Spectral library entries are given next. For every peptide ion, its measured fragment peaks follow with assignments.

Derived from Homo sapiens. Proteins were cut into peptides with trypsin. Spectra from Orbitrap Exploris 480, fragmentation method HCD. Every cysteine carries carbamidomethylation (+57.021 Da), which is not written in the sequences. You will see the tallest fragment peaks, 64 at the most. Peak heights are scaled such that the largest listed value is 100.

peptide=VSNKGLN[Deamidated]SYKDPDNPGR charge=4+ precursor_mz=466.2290
mz 120.081 abund 17
mz 127.087 abund 15
mz 129.067 abund 4
mz 129.102 abund 100
mz 130.086 abund 6
mz 136.076 abund 19 = immonium Y
mz 143.118 abund 6
mz 145.097 abund 5
mz 147.113 abund 12
mz 155.081 abund 6
mz 157.061 abund 4
mz 159.112 abund 8 = a2
mz 165.100 abund 11 = y3++
mz 171.112 abund 4
mz 173.093 abund 7
mz 175.119 abund 17 = y1
mz 187.108 abund 7 = b2
mz 199.107 abund 4
mz 202.082 abund 5
mz 209.092 abund 5
mz 213.086 abund 4
mz 226.119 abund 17
mz 227.014 abund 7
mz 227.103 abund 4
mz 232.141 abund 4 = y2
mz 233.165 abund 13
mz 244.130 abund 7
mz 244.166 abund 8
mz 260.197 abund 7
mz 312.166 abund 5 = y3-NH3
mz 328.161 abund 12 = y6++
mz 329.193 abund 25 = y3
mz 337.167 abund 26
mz 387.199 abund 4 = int(SNKG)
mz 414.240 abund 4
mz 426.213 abund 4 = y4-NH3
mz 443.236 abund 23 = y4
mz 447.227 abund 8
mz 449.721 abund 6 = y8++
mz 457.241 abund 10
mz 494.225 abund 5 = int(N[Deamidated]SYK)
mz 500.285 abund 4
mz 554.766 abund 6
mz 558.262 abund 6 = y5
mz 561.295 abund 5
mz 574.768 abund 6 = y10++
mz 576.274 abund 7
mz 588.283 abund 7 = y16+++
mz 589.325 abund 4
mz 609.257 abund 6
mz 610.304 abund 4
mz 615.307 abund 5
mz 632.281 abund 13 = y11++
mz 655.314 abund 58 = y6
mz 673.323 abund 24
mz 688.399 abund 5
mz 690.416 abund 6
mz 704.368 abund 4
mz 717.341 abund 11 = y13++
mz 770.343 abund 20 = y7
mz 777.394 abund 11
mz 779.362 abund 6
mz 781.382 abund 3 = y14++
mz 781.882 abund 4 = y14++ iso1
Match probability: 90%

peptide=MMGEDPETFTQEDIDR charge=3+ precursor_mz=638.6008
mz 120.081 abund 100 = immonium F
mz 126.055 abund 20
mz 127.087 abund 10
mz 129.102 abund 38
mz 130.065 abund 19
mz 136.076 abund 28
mz 159.076 abund 13
mz 159.091 abund 89
mz 161.075 abund 10
mz 175.064 abund 9
mz 175.118 abund 37 = y1
mz 187.089 abund 29
mz 212.043 abund 10
mz 215.140 abund 13
mz 221.128 abund 18
mz 226.152 abund 15
mz 226.990 abund 17
mz 227.020 abund 25
mz 227.102 abund 17
mz 235.092 abund 25 = a2
mz 237.123 abund 13
mz 240.096 abund 10
mz 249.124 abund 12
mz 263.090 abund 12 = b2
mz 284.125 abund 16
mz 290.142 abund 16 = y2
mz 310.144 abund 14
mz 379.182 abund 12 = y6-H2O++
mz 383.662 abund 11
mz 399.671 abund 12
mz 403.228 abund 26 = y3
mz 448.240 abund 10
mz 481.190 abund 11
mz 481.693 abund 11
mz 501.575 abund 9
mz 511.295 abund 13
mz 518.261 abund 21 = y4
mz 543.644 abund 64
mz 557.829 abund 13
mz 564.181 abund 20 = b5
mz 567.280 abund 9
mz 647.298 abund 41 = y5
mz 666.810 abund 15 = y11-H2O++
mz 678.283 abund 10
mz 695.287 abund 16
mz 757.344 abund 12 = y6-H2O
mz 758.332 abund 17 = y6-NH3
mz 758.926 abund 11
mz 766.429 abund 69
mz 775.358 abund 31 = y6
mz 790.277 abund 18 = b7
mz 814.960 abund 57
mz 815.985 abund 12
mz 826.371 abund 17 = y14++
mz 863.491 abund 29
mz 876.404 abund 43 = y7
mz 912.667 abund 11
mz 978.395 abund 18
mz 1004.481 abund 22
mz 1023.482 abund 22 = y8
mz 1574.169 abund 13
mz 1605.827 abund 17
mz 1718.632 abund 11
Match probability: 99%